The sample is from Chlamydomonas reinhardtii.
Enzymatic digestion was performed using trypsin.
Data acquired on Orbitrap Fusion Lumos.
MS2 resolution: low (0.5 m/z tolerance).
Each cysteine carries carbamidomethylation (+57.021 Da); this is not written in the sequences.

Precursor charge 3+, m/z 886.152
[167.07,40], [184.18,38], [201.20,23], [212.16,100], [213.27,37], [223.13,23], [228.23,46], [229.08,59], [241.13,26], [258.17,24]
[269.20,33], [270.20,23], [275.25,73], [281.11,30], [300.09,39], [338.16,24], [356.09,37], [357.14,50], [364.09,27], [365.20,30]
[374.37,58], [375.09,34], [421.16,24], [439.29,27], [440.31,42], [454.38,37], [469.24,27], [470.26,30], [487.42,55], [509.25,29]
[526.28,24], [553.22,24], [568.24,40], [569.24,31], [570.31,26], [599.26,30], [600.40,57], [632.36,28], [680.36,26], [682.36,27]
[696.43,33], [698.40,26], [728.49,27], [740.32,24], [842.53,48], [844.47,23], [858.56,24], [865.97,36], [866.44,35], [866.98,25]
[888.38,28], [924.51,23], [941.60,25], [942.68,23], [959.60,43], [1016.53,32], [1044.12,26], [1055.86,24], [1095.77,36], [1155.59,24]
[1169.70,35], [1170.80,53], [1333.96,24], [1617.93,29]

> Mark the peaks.
258.17 is y2-NH3 | 275.25 is y2 | 364.09 is b4-H2O | 365.20 is b4-NH3 or y6^2 | 374.37 is y3 | 469.24 is b5 | 470.26 is y4-NH3 | 487.42 is y4 | 553.22 is b6-NH3 | 600.40 is y5 | 696.43 is y19^3 | 728.49 is y6 | 740.32 is b8 | 842.53 is y7 | 858.56 is b17^2 | 865.97 is y15^2 | 924.51 is y8-NH3 | 941.60 is y8 | 1044.12 is y19^2 | 1055.86 is y9 | 1169.70 is y10 | 1617.93 is y14

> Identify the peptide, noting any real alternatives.
LGPNSTGIADLGNNYNNVNKLIVKK 99%

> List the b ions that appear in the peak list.
b5, b8 and b17.

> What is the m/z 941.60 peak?
m/z 941.60 represents y8, namely the last 8 residues (VNKLIVKK), charge 1+.

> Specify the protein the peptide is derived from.
Small ribosomal subunit protein uS2c (rps2-1, O47027), residues 118 to 142 (shared; other genes: 1).

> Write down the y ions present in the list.
y2, y3, y4, y5, y6, y7, y8, y9, y10, y14, y15 and y19.